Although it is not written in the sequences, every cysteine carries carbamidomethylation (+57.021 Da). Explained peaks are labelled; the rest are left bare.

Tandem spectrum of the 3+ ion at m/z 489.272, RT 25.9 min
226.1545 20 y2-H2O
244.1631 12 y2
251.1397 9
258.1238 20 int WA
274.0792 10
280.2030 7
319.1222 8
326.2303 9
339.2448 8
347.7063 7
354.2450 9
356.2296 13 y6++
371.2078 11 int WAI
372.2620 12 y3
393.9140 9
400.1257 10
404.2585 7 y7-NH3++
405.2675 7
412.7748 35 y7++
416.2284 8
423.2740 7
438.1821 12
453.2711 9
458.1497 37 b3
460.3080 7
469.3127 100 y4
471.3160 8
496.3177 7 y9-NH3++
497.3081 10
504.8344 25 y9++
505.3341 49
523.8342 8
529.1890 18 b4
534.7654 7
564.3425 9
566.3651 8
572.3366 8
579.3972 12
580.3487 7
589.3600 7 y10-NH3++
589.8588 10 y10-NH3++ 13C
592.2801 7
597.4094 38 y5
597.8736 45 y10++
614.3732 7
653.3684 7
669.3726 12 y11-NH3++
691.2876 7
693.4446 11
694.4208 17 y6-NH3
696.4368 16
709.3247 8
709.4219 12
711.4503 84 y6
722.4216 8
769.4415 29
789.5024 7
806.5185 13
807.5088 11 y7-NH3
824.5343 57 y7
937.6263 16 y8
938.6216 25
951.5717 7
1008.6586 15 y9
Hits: {"(pyro)-ECWAILNKPKPK": "fairly high, 90%"}
Molecular formula: C68H108N18O16S
Theoretical neutral mass: 1464.7911 Da
Matched intensity: 60%

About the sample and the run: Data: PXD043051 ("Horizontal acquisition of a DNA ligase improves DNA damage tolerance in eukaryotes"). organism=Adineta vaga. The sample: material: whole animal soluble protein extract. Enzyme used for proteolysis: trypsin. Acquisition was done on timsTOF Pro.